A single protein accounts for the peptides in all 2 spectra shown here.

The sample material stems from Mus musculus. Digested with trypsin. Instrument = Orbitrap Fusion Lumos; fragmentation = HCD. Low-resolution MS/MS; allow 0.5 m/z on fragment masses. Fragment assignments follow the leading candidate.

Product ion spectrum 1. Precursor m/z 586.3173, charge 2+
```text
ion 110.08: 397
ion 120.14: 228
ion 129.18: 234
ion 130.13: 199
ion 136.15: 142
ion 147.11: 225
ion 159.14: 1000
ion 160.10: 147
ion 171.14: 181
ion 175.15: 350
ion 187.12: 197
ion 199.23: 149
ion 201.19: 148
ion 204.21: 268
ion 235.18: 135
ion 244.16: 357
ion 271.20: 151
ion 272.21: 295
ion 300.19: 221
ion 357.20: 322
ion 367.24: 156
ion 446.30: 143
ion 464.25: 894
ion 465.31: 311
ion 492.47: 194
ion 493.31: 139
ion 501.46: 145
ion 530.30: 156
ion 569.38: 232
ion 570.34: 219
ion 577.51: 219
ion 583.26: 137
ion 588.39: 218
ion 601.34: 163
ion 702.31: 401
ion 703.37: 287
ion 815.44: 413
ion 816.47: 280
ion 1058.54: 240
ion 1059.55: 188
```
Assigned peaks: 147.11 y1; 204.21 y2; 367.24 y3; 464.25 y4; 601.34 y5; 702.31 y6; 815.44 y7; 501.46 y8++; 1058.54 y9; 171.14 b2; 357.20 b3; 129.18 y1-H2O; 187.12 y2-NH3; 446.30 y4-H2O; 583.26 y5-H2O; 577.51 precursor-H2O++; 110.08 immonium H; 136.15 immonium Y; 159.14 immonium W; 465.31 y4 isotope; 816.47 y7 isotope; 1059.55 y9 isotope
Call: LGWLTHPYGK - 99%

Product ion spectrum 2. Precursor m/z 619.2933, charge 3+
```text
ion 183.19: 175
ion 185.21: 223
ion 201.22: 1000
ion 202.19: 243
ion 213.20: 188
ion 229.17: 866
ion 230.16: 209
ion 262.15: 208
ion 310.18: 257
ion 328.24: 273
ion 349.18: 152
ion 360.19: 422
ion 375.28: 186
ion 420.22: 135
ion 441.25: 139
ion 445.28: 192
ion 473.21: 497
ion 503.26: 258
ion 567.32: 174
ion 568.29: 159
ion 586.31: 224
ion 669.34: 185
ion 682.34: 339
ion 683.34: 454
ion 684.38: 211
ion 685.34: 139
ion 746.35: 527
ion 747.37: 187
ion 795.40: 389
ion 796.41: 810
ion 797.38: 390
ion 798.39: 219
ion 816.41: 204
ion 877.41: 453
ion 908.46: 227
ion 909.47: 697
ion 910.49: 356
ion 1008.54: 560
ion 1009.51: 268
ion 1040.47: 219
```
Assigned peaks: 262.15 y2; 375.28 y3; 503.26 y5; 746.35 y7; 877.41 y8; 1040.47 y9; 229.17 b2; 360.19 b3; 473.21 b4; 586.31 b5; 816.41 b7; 669.34 b6-H2O; 201.22 a2; 747.37 y7 isotope
Call: PMMIITEYMENGALDK - 99%

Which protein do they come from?
Ephrin type-A receptor 2 (Epha2, Q03145).

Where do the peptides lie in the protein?
LGWLTHPYGK (40-49), PMMIITEYMENGALDK (688-703).

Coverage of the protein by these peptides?
26 of its 977 residues (3%).